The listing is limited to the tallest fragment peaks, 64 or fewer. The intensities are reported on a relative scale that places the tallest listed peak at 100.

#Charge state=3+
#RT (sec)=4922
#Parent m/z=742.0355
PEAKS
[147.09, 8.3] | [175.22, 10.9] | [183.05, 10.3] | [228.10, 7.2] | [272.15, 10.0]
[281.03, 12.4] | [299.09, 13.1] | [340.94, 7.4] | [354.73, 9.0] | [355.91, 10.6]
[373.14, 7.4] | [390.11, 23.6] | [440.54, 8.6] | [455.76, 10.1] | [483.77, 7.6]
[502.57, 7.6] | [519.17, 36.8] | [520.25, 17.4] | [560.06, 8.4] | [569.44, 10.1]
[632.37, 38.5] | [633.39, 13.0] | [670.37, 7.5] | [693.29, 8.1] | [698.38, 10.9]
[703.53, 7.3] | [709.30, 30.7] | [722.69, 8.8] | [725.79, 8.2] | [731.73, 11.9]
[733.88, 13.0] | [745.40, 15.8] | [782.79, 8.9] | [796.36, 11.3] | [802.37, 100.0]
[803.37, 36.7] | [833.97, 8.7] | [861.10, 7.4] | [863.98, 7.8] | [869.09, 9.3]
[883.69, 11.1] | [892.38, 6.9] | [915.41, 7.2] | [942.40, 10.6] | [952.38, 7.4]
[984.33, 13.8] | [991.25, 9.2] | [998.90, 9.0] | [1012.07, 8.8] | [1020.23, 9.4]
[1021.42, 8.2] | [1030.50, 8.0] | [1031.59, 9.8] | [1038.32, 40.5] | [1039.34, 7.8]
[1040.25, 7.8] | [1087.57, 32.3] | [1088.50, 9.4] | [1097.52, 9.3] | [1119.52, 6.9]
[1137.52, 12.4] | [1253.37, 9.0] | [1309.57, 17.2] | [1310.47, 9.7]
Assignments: 175.22: y1; 390.11: y3; 519.17: y4; 632.37: y5; 745.40: y6; 802.37: y7; 915.41: y8; 1030.50: y9; 1087.57: y10; 709.30: b6; 796.36: b7; 1038.32: b10; 1137.52: b11; 569.44: b11(2+); 1309.57: b13; 892.38: b9-H2O; 1119.52: b11-H2O; 952.38: b19-H2O(2+); 633.39: y5+i; 803.37: y7+i; 1039.34: b10+i; 1088.50: y10+i; 1310.47: b13+i
Call: TPFYAESGGQVGDIGILESQR
Conf.: 99%
Other possibilities: none found
Molecular formula: C97H150N26O34 | Monoisotopic mass: 2223.0808 Da | Bond coverage: 12 of 20 | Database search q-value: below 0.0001 | Taxon: Filifactor alocis | Stretches of unproven order: T1-E6, G8-Q10, S19-Q20

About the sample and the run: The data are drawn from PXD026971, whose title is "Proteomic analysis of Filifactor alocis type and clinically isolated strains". Source species: Filifactor alocis. Conditions of this sample: material: cells; medium: fastidious anaerobe agar; time: 3 days; extract: tryptic digest (PreOmics iST). Proteins were proteolysed with trypsin. Run on Orbitrap Fusion, fragmented with HCD. MS2 resolution: low (0.5 m/z tolerance).